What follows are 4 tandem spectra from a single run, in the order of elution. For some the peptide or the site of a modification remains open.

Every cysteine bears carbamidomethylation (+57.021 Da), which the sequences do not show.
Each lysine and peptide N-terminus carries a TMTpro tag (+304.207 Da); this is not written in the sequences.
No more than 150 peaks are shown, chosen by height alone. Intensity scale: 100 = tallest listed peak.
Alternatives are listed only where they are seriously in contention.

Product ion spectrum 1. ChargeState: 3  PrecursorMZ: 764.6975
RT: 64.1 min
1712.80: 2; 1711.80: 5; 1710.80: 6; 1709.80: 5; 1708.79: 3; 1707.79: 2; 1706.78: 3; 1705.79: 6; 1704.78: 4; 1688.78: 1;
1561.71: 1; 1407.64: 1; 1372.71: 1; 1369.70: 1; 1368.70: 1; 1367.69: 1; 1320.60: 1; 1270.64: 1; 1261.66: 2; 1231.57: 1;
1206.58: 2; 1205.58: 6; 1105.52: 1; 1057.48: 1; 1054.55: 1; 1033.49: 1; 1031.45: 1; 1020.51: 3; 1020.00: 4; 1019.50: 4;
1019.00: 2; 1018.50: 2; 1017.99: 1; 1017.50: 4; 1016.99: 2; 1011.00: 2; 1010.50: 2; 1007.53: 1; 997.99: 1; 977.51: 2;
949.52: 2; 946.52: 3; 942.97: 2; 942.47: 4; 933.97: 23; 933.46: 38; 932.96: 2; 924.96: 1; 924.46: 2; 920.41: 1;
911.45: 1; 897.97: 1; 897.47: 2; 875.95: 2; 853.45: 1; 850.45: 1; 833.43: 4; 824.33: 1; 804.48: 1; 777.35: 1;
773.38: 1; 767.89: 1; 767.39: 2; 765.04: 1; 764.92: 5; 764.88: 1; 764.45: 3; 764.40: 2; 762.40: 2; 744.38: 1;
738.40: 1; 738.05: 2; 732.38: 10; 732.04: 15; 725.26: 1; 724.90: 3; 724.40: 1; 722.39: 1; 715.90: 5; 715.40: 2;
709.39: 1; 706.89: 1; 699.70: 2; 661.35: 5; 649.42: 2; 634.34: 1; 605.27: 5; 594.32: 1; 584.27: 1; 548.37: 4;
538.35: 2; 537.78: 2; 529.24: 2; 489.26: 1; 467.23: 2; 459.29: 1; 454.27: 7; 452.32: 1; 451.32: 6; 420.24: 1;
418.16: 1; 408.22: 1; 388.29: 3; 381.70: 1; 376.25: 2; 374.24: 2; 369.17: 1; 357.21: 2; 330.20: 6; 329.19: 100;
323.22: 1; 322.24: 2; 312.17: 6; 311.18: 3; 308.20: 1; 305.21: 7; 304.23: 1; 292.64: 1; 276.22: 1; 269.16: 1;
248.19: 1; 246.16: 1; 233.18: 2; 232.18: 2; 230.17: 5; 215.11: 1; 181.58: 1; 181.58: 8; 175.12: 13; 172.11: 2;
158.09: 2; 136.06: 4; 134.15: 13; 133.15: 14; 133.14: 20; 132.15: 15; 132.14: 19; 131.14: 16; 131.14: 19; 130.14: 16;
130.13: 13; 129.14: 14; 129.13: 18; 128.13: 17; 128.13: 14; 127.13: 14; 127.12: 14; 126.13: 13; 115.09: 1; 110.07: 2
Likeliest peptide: PGSDTALTVDRTYS[Phospho]DPGR, about even; PGSDTALTVDRT[Phospho]YSDPGR, less likely
The doubt is over which residue is modified.
Protein match: Transmembrane and coiled-coil domain protein 3 (Tmcc3, Q8R310)
Observed mass: 2291.071 Da
Assigned peaks (best match): 126.13 tag reporter, 127.12 tag reporter, 127.13 tag reporter, 128.13 tag reporter, 128.13 tag reporter, 129.13 tag reporter, 129.14 tag reporter, 130.13 tag reporter, 130.14 tag reporter, 131.14 tag reporter, 131.14 tag reporter, 132.14 tag reporter, 132.15 tag reporter, 133.14 tag reporter, 133.15 tag reporter, 134.15 tag reporter, 158.09 y1-17, 175.12 y1, 215.11 y2-17, 305.21 intact tag, 311.18 y3-18, 312.17 y3-17, 329.19 y3, 330.20 y3+i, 459.29 b2, 467.23 y8-98(2+), 661.35 b4, 709.39 b11(2+), 732.04 prec-98(3+), 732.38 prec-98(3+)+i, 744.38 b5-18, 762.40 b5, 767.39 y14-98(2+), 767.89 y14-98(2+)+i, 777.35 y7-98, 833.43 b6, 875.95 b14-98(2+), 946.52 b7, 1010.50 b17-98(2+), 1011.00 b17-98(2+)+i, 1261.66 b10

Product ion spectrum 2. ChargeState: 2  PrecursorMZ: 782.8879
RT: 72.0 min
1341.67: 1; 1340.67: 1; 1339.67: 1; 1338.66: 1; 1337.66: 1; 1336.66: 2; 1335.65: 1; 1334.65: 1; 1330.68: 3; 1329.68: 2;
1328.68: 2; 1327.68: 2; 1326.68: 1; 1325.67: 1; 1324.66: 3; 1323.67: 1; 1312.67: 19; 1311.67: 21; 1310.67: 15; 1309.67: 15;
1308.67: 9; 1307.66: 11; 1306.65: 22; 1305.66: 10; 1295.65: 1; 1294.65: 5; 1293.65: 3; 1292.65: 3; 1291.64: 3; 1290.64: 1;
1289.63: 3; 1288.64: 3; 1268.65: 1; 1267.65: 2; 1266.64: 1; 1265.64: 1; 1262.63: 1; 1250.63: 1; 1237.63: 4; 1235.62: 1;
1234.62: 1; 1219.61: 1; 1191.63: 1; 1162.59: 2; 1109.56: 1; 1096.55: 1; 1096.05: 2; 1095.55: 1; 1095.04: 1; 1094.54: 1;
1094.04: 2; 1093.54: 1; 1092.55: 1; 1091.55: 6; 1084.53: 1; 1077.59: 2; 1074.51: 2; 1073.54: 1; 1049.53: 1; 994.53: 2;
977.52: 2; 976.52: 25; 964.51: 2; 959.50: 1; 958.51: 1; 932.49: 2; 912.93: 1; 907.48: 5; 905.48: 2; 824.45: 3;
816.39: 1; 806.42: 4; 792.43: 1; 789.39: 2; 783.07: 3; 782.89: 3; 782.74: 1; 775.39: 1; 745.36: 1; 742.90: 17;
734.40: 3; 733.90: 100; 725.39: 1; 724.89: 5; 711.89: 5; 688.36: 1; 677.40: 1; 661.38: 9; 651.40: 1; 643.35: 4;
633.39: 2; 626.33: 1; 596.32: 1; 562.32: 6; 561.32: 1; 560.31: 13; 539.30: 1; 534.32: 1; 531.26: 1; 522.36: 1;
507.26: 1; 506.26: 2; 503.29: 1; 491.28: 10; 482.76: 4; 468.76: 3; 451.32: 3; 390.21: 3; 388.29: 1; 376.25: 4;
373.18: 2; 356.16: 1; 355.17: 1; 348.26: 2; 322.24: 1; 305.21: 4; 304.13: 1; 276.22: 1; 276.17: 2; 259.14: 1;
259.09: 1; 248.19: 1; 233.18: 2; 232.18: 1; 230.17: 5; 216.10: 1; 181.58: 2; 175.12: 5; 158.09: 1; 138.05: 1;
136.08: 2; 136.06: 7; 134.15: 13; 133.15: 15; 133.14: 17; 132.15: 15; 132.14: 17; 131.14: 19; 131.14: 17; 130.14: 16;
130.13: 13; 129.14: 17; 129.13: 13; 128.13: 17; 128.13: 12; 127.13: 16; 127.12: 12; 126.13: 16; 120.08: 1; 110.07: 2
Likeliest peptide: ADAVYT[Phospho]GLNTR, almost certain
Precursor error: -0.4 ppm
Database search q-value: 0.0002
Protein match: High affinity immunoglobulin epsilon receptor subunit gamma (Fcer1g, P20491)
Observed mass: 1563.761 Da
Assigned peaks: 126.13 tag reporter, 127.12 tag reporter, 127.13 tag reporter, 128.13 tag reporter, 128.13 tag reporter, 129.13 tag reporter, 129.14 tag reporter, 130.13 tag reporter, 130.14 tag reporter, 131.14 tag reporter, 131.14 tag reporter, 132.14 tag reporter, 132.15 tag reporter, 133.14 tag reporter, 133.15 tag reporter, 134.15 tag reporter, 136.08 immonium Y, 158.09 y1-17, 175.12 y1, 216.10 int NT, 259.14 y2-17, 276.17 y2, 305.21 intact tag, 348.26 a1, 373.18 y3-17, 376.25 b1, 390.21 y3, 491.28 b2, 503.29 y4, 534.32 a3, 560.31 y5, 561.32 y5+i, 562.32 b3, 633.39 a4, 643.35 y6-98, 661.38 b4, 733.90 prec-98(2+), 734.40 prec-98(2+)+i, 782.89 prec(2+), 806.42 y7-98, 824.45 b5, 905.48 y8-98, 907.48 b6-98, 964.51 b7-98, 976.52 y9-98, 977.52 y9-98+i, 1077.59 b8-98, 1091.55 y10-98, 1092.55 y10-98+i, 1191.63 b9-98

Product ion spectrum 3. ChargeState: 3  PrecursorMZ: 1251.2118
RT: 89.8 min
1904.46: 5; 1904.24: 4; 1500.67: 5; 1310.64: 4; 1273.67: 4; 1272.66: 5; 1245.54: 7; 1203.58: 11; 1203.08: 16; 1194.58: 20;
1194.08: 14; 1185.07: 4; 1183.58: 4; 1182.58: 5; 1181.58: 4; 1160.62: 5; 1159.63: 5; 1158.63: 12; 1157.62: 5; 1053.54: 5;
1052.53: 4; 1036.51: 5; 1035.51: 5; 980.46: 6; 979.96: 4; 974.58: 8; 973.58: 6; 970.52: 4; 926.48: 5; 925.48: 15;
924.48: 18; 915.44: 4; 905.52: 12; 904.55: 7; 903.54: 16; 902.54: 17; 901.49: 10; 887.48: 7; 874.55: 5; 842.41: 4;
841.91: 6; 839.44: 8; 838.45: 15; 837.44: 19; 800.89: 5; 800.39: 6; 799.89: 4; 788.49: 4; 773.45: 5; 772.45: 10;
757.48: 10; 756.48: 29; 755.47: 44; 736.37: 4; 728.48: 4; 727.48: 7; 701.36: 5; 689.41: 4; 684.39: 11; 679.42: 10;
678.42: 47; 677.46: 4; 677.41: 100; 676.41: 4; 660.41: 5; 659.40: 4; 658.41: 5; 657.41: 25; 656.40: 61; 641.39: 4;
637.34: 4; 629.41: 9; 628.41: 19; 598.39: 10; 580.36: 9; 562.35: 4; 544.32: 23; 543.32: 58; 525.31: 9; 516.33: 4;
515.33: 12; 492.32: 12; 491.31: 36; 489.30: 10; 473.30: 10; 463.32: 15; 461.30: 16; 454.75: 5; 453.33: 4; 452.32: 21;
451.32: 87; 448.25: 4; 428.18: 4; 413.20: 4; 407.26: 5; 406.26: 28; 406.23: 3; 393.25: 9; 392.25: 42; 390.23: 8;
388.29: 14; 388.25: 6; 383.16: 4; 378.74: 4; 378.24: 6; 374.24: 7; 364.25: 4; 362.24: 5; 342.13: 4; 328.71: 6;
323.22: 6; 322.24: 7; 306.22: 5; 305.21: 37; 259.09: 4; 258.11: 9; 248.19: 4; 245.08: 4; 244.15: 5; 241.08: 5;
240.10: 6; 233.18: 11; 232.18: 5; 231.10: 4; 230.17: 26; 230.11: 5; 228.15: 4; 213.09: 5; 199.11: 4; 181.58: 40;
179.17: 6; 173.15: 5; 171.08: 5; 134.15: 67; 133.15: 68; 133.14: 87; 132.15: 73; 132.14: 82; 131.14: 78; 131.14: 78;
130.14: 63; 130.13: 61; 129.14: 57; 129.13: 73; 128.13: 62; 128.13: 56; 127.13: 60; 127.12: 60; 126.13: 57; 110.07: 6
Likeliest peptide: THIVFASDNES[Phospho]ETEETS[Phospho]TQEQSCPEK, less likely; THIVFASDNESETEET[Phospho]S[Phospho]TQEQSCPEK, less likely; THIVFASDNESETEETS[Phospho]T[Phospho]QEQSCPEK, less likely; THIVFASDNES[Phospho]ETEET[Phospho]STQEQSCPEK, less likely
The doubt is over which residue is modified.
Observed mass: 3750.614 Da
Assigned peaks (best match): 110.07 immonium H, 126.13 tag reporter, 127.12 tag reporter, 127.13 tag reporter, 128.13 tag reporter, 128.13 tag reporter, 129.13 tag reporter, 129.14 tag reporter, 130.13 tag reporter, 130.14 tag reporter, 131.14 tag reporter, 131.14 tag reporter, 132.14 tag reporter, 132.15 tag reporter, 133.14 tag reporter, 133.15 tag reporter, 134.15 tag reporter, 213.09 int ET-18, 230.11 int TQ, 231.10 int ET, 240.10 int QE-18, 241.08 int EE-18, 258.11 int QE, 259.09 int EE, 305.21 intact tag, 306.22 intact tag+i, 328.71 b3(2+), 378.24 b4(2+), 378.74 b4(2+)+i, 406.26 b1, 407.26 b1+i, 451.32 y1, 452.32 y1+i, 453.33 y1+2i, 515.33 a2, 516.33 a2+i, 525.31 b2-18, 543.32 b2, 544.32 b2+i, 562.35 y2-18, 580.36 y2, 628.41 a3, 629.41 a3+i, 656.40 b3, 657.41 b3+i, 658.41 b3+2i, 659.40 y3-18, 677.41 y3, 678.42 y3+i, 679.42 y3+2i, 727.48 a4, 728.48 a4+i, 755.47 b4, 756.48 b4+i, 757.48 b4+2i, 837.44 y4, 838.45 y4+i, 839.44 y4+2i, 874.55 a5, 902.54 b5, 903.54 b5+i, 904.55 b5+2i, 924.48 y5, 925.48 y5+i, 926.48 y5+2i, 973.58 b6, 1035.51 y6-17, 1036.51 y6-17+i, 1052.53 y6, 1053.54 y6+i, 1157.62 b8-18, 1181.58 y7, 1182.58 y7+i, 1183.58 y7+2i, 1245.54 prec-17(3+), 1272.66 b9-17, 1273.67 b9-17+i

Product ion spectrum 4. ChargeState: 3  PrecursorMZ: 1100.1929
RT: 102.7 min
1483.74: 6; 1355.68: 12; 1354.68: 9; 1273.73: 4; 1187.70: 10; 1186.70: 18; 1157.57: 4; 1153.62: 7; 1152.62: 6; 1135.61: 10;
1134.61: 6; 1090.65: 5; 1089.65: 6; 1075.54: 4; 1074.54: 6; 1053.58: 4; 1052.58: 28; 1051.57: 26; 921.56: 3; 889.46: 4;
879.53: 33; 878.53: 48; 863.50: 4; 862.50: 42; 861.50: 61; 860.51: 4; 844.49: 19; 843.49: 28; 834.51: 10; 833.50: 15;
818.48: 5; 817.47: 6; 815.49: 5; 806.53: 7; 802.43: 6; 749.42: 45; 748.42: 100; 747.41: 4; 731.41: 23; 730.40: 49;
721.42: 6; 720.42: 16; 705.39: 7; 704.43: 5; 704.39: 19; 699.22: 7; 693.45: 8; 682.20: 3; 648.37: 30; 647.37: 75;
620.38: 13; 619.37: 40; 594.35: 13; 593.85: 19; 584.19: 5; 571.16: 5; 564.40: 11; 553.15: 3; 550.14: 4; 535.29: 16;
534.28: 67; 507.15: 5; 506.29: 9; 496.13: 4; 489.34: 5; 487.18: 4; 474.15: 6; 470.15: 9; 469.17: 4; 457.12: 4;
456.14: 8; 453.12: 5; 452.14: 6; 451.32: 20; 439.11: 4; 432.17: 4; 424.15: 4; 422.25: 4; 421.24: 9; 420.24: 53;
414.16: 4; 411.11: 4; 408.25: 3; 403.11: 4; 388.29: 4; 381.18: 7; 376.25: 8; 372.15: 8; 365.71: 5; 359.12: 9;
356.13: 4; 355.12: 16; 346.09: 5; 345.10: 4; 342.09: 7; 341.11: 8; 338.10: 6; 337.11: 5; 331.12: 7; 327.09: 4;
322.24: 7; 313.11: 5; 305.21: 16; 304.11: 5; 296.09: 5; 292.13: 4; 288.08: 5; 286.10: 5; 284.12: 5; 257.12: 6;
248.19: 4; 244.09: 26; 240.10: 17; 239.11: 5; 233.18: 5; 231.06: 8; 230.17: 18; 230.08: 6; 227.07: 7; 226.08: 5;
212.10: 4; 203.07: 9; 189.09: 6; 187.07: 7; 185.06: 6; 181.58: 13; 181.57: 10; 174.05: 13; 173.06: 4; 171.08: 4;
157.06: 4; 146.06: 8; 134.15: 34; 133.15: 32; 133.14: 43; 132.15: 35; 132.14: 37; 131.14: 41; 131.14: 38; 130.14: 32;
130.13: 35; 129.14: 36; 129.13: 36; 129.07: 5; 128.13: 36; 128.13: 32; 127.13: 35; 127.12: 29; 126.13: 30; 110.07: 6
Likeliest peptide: ALS[Phospho]EDSGQTSDSSTSSTSPPADIELK, about even; ALSEDS[Phospho]GQTSDSSTSSTSPPADIELK, less likely
The doubt is over which residue is modified.
Protein match: Formyl peptide receptor 2 (Fpr2, O88536)
Observed mass: 3297.557 Da
Assigned peaks (best match): 126.13 tag reporter, 127.12 tag reporter, 127.13 tag reporter, 128.13 tag reporter, 128.13 tag reporter, 129.13 tag reporter, 129.14 tag reporter, 130.13 tag reporter, 130.14 tag reporter, 131.14 tag reporter, 131.14 tag reporter, 132.14 tag reporter, 132.15 tag reporter, 133.14 tag reporter, 133.15 tag reporter, 134.15 tag reporter, 305.21 intact tag, 376.25 b1, 451.32 y1, 489.34 b2, 564.40 y2, 593.85 y8(2+), 594.35 y8(2+)+i, 693.45 y3, 802.43 b5-98, 806.53 y4, 889.46 b6-98, 921.56 y5, 1074.54 b8-98, 1075.54 b8-98+i, 1089.65 y7, 1090.65 y7+i, 1186.70 y8, 1187.70 y8+i, 1273.73 y9

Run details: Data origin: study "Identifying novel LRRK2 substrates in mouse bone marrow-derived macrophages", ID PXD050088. Species sampled: Mus musculus. The study asks how the Parkinson's disease-linked LRRK2 G2019S variant, and a kinase-dead D1994A mutant, change LRRK2 substrate phosphorylation in mouse bone marrow-derived macrophages after lysosomal damage. Wild-type and mutant macrophages, untreated or treated with LLOMe, were compared by TMTpro 16-plex proteomics and phosphoproteomics with four replicates per condition. Cells lysed in urea buffer, reduced, alkylated, digested with LysC and trypsin, TMTpro 16-plex labelled and pooled. Phosphopeptides enriched by sequential metal oxide affinity chromatography (SMOAC), basic reversed-phase fractionated, analysed on an Orbitrap Eclipse with HCD MS2 or SPS MS3. Conditions of this sample: material: bone marrow-derived macrophages. For digestion, trypsin was used. Spectra from Orbitrap Eclipse, fragmentation method HCD.